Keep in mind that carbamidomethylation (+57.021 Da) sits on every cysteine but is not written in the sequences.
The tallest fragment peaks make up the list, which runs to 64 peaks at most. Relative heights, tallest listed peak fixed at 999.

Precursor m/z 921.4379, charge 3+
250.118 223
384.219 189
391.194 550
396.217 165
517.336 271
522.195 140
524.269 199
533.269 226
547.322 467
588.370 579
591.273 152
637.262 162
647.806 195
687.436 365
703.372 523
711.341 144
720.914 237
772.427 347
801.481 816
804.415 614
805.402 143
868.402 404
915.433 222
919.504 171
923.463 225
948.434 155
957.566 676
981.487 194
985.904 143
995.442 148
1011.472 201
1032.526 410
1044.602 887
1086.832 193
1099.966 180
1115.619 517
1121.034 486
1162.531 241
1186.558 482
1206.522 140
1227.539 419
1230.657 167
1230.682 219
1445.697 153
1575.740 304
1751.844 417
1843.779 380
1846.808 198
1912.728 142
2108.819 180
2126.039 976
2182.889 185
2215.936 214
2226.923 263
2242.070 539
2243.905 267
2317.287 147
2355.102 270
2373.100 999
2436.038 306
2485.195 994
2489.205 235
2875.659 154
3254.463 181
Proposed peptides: {"NYIMDFQVGKEFEEDLTGIDDRK": "highly likely, 90%"}
Mods: none
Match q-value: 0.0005
Protein: Retinol-binding protein 1 (Rbp1, Q00915)
Location: 60-82
Measured neutral mass: 2761.292 Da
Residues the ladder does not order: N1-Y2, F6-V8, G9-E14, D15-L16, G18-I19, D20-K23
Ion assignments: 250.118 is a2 | 391.194 is b3 | 533.269 is y4 | 637.262 is b5 | 703.372 is y6 | 804.415 is y7 | 915.433 is parent-H2O+++ | 981.487 is y17-NH3++ | 1011.472 is b8 | 1032.526 is y9 | 1121.034 is y19++ | 1186.558 is y20++ | 1751.844 is y15 | 2126.039 is y18 | 2355.102 is y20-NH3 | 2485.195 is y21

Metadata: Sampled organism(s): Mus musculus. Experimental condition: material: sperm from caudal epididymis; time: 8 weeks old; multiplexed genotypes: Tmem232 knockout and wild type. The protease here was trypsin. Recorded on timsTOF Pro. Fragment peaks have been charge-reduced to 1+ wherever their charge could be determined.